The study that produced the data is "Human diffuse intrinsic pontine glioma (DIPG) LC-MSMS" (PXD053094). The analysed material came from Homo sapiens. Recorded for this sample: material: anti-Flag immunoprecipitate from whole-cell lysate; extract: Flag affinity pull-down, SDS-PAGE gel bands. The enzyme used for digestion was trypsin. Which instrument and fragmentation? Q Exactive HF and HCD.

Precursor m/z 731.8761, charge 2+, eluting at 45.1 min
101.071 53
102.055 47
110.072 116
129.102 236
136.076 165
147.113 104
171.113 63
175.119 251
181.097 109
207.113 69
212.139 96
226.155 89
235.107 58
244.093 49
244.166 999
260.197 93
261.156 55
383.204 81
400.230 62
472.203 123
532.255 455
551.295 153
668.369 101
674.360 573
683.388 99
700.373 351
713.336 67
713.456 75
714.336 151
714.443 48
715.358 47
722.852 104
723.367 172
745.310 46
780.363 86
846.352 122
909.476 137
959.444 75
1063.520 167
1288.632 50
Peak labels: 102.055: imm. E; 175.119: y1; 244.093: b3; 383.204: y4-NH3; 400.230: y4; 532.255: b11²⁺; 674.360: y14²⁺; 683.388: y7; 723.367: prec-NH3²⁺; 780.363: b8; 909.476: y9; 1063.520: b11; 1288.632: b14
Proposed sequence: DAGGPRPESPVPAGR
Posterior probability: 0.90
Modifications: none; Formula: C61H99N21O21; Mass error: +3.6 ppm; Explained intensity: 37%; Bonds covered: 6 of 14; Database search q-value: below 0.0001; From protein: Phosphatidylserine synthase 2 (PTDSS2, Q9BVG9); Protein positions: 8-22; Species: Homo sapiens; Observed mass: 1461.738 Da; Residues whose order the peaks leave open: A2-G3, G4-R6, P7-E8, S9-V11, P12-G14